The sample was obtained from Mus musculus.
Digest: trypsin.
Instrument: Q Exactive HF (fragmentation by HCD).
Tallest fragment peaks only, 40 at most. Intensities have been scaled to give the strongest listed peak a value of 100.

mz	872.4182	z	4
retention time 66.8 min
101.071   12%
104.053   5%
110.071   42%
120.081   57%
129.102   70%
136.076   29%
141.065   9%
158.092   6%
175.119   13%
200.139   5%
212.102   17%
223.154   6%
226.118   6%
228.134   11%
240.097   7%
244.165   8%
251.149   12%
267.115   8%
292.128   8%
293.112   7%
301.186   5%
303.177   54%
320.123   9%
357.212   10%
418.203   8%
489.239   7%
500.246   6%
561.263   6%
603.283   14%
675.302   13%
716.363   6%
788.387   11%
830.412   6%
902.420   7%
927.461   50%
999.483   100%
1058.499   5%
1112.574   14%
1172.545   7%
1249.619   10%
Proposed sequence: not identified
Precursor neutral mass: 3485.644 Da